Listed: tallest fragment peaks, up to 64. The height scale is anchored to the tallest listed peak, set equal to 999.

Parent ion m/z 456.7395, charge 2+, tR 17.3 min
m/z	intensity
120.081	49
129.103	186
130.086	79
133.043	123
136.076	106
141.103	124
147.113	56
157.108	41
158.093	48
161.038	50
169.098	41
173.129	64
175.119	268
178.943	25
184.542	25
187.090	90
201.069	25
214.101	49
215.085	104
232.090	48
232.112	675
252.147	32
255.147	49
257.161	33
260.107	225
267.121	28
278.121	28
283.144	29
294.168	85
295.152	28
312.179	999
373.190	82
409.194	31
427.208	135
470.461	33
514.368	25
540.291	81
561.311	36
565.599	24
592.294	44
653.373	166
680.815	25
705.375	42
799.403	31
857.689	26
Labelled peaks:
175.119: y1
312.179: y2
427.208: y3
540.291: y4
653.373: y5
260.107: b2
373.190: b3
157.108: y1-H2O
158.093: y1-NH3
294.168: y2-H2O
295.152: y2-NH3
409.194: y3-H2O
133.043: a1
232.112: a2
Suggested sequence: C(+57.02)VLIN(+0.98)HR
ID confidence: high
Could also be: none close
PTMs: carbamidomethylation on C1 and deamidation on N5; Elemental formula: C38H65N13O11S; Monoisotopic mass: 911.4647 Da; Error: -0.3 ppm; Intensity explained: 65%; Cleavages seen: 5 of 6; Observed mass: 911.464 Da

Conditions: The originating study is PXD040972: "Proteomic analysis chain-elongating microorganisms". Sample details: organism: Clostridium kluyveri-dominated enrichment culture; material: cell pellet; medium: mineral medium. enzyme=trypsin. The peptide ions were fragmented by HCD; the mass spectrometer was Q Exactive.